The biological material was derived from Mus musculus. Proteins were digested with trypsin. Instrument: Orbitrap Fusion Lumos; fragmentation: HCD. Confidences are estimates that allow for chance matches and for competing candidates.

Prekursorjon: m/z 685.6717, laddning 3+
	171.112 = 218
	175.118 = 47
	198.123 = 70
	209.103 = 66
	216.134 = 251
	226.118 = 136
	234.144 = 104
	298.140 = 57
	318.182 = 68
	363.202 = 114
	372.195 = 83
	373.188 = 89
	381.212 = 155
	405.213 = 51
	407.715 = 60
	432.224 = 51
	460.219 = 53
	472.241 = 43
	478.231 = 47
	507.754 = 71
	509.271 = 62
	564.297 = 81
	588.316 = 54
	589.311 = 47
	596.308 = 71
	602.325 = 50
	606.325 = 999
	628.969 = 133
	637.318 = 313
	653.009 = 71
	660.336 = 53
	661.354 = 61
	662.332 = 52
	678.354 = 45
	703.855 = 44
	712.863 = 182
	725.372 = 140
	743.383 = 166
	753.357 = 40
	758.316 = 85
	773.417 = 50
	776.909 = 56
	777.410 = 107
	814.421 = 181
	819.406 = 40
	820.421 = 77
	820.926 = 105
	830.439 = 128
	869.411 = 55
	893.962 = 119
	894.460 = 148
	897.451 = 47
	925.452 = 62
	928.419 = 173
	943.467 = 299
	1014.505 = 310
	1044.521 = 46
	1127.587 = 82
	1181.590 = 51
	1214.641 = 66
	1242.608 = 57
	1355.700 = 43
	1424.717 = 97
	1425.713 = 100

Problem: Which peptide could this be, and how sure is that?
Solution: AVFSKS[Phospho]LDIAEAHPQFSK
Estimated probability: 99%

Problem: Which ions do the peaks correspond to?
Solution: y_5 at 606.325 | y_9 at 1014.505 | y_8 at 943.467 | y_2-H2O at 216.134 | b_2 at 171.112 | y_13-H3PO4²⁺ at 712.863 | y_7 at 814.421 | b_8 at 928.419 | y_6 at 743.383 | y_3 at 381.212 | y_16-H3PO4²⁺ 13C at 894.460 | y_6-H2O at 725.372 | int PQ at 226.118 | y_16³⁺ at 628.969 | b_8-H3PO4 at 830.439 | y_16-H3PO4²⁺ at 893.962 | y_3-H2O at 363.202 | y_15-H3PO4²⁺ 13C at 820.926 | y_2 at 234.144 | y_13-H3PO4 13C at 1425.713 | y_13-H3PO4 at 1424.717 | int PQF at 373.188 | y_6²⁺ at 372.195 | y_10 at 1127.587 | y_10²⁺ at 564.297 | y_15-H3PO4²⁺ at 820.421 | y_9²⁺ at 507.754 | precursor-H3PO4³⁺ at 653.009 | int PQ-CO at 198.123 | b_3 at 318.182 | int AH at 209.103 | b_12-H3PO4 at 1214.641 | y_8-H2O at 925.452 | y_4 at 509.271 | y_7²⁺ at 407.715 | y_11 at 1242.608 | y_14-H3PO4²⁺ at 776.909 | y_15²⁺ at 869.411 | y_5-H2O at 588.316 | int PQFS at 460.219 | b_4 at 405.213 | b_6-H3PO4 at 602.325 | y_12²⁺ at 678.354 | y_8²⁺ at 472.241 | y_12 at 1355.700